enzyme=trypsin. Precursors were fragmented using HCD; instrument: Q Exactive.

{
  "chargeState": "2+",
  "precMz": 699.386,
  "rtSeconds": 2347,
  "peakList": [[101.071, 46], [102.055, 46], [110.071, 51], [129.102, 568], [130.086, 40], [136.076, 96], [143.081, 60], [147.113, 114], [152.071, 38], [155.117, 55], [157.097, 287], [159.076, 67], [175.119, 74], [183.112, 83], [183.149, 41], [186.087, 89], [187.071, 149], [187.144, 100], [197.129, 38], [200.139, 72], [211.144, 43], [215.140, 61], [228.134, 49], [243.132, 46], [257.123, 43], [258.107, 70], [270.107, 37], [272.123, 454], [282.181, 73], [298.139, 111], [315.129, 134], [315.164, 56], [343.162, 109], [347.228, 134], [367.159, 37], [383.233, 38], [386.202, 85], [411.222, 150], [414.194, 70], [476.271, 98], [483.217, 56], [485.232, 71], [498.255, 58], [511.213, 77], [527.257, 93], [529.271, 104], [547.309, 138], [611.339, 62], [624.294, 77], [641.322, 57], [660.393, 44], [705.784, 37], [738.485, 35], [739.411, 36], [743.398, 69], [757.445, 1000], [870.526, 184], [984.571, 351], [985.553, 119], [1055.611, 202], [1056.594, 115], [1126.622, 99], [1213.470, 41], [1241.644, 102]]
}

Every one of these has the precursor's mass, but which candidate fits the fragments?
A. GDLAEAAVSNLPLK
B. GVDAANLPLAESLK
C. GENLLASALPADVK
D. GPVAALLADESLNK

B - GVDAANLPLAESLK.

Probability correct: 99%
Ions assigned: y1 147.113, y3 347.228, y4 476.271, y5 547.309, y6 660.393, y7 757.445, y8 870.526, y9 984.571, y10 1055.611, b2 157.097, b3 272.123, b4 343.162, b5 414.194, b7 641.322, y1-NH3 130.086, b6-NH3 511.213, b7-NH3 624.294, a2 129.102, a4 315.164, a5 386.202, int(AA) 143.081, int(DA-CO) 159.076, int(LP-CO) 183.149, int(AN) 186.087, int(DA) 187.071, int(NL-CO) 200.139, int(LP) 211.144, int(NL) 228.134, int(AAN) 257.123, int(DAA) 258.107, int(PLA) 282.181, int(PLAE) 411.222, int(PLAES) 498.255, int(PLAESL) 611.339, imm E 102.055